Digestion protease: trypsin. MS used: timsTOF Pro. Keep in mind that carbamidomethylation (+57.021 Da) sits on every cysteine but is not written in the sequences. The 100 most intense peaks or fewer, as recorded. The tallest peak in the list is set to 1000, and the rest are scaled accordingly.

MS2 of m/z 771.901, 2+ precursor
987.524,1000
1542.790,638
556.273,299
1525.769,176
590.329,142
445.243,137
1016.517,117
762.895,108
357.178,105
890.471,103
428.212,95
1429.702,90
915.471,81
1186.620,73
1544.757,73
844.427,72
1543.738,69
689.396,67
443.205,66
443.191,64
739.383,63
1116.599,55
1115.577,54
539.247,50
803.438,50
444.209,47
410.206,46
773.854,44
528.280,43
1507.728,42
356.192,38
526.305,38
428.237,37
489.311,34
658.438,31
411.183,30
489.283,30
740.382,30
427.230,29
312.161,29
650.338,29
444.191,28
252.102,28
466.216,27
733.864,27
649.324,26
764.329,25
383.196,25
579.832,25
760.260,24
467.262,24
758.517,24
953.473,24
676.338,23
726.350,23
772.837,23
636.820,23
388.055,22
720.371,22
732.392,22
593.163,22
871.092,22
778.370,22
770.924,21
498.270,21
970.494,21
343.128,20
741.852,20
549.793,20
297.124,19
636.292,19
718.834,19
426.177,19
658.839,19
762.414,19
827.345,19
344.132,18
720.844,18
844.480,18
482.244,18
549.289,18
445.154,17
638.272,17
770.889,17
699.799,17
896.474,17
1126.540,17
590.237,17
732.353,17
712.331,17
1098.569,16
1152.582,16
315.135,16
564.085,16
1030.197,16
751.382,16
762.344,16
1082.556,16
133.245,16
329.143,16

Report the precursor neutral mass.
1541.787 Da, where the mass equals 2 times (m/z − 1.00728).

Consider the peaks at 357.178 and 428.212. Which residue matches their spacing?
They sit 71.034 apart, and that matches alanine (A) (residue mass 71.037).

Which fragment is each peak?
357.178 -> b3; 410.206 -> b4-H2O; 411.183 -> b4-NH3; 428.212 -> b4; 443.191 -> internal-NEAQ; 444.191 -> internal-NEAQ isotope; 489.283 -> y4; 528.280 -> a5; 539.247 -> b5-NH3; 549.289 -> y10-H2O++; 549.793 -> y10-H2O++ isotope; 556.273 -> b5; 590.329 -> y5; 636.292 -> b6-NH3; 649.324 -> y12-H2O++; 689.396 -> y6; 762.895 -> prec-H2O++; 803.438 -> y7; 890.471 -> y8; 953.473 -> b9; 970.494 -> y9-NH3; 987.524 -> y9; 1098.569 -> y10-NH3; 1115.577 -> y10; 1186.620 -> y11; 1429.702 -> y13; 1542.790 -> prec

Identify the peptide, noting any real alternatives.
1. LNEAQPSNVTSNLR	99%

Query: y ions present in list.
y4, y5, y6, y7, y8, y9, y10, y11 and y13.

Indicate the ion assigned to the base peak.
m/z: 987.524 | Ion: y9 | Description: the last 9 residues (PSNVTSNLR), charge 1+

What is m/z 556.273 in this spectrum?
That peak, m/z 556.273, is b5: the first 5 residues (LNEAQ), charge 1+.